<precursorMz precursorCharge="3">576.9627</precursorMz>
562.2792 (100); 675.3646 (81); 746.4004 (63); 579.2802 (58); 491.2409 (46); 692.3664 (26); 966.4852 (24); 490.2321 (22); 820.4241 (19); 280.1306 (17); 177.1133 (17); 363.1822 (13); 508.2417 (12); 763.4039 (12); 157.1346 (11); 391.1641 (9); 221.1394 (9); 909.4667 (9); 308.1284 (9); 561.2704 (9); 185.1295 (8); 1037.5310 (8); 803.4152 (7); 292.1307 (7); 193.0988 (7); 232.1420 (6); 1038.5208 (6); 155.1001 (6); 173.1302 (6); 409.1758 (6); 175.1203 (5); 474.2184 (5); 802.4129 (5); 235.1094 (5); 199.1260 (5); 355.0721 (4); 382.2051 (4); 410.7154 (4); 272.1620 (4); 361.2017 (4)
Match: (+57.02)-SYTVAIAGYALAQMGR (likely, 70%)
Measured neutral mass: 1727.866 Da
Matched peaks:
* 562.2792 = y5
* 675.3646 = y6
* 746.4004 = y7
* 579.2802 = b5
* 491.2409 = y4
* 692.3664 = b6
* 966.4852 = y9
* 490.2321 = b4-H2O
* 820.4241 = b8
* 280.1306 = a2
* 363.1822 = y3
* 508.2417 = b4
* 763.4039 = b7
* 157.1346 = int. AI-CO
* 391.1641 = b3-H2O
* 909.4667 = y8
* 308.1284 = b2
* 561.2704 = b5-H2O
* 185.1295 = int. AI
* 1037.5310 = y10
* 292.1307 = int. AGY
* 232.1420 = y2
* 409.1758 = b3
* 175.1203 = y1
* 474.2184 = y4-NH3
* 802.4129 = b8-H2O
* 235.1094 = int. YA
* 272.1620 = int. TVA

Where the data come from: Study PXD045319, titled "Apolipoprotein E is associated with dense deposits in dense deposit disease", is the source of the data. Species sampled: Homo sapiens. Experimental condition: material: laser-microdissected glomeruli (FFPE kidney biopsy); clinical group: C3 glomerulonephritis. The peptides result from digestion with trypsin.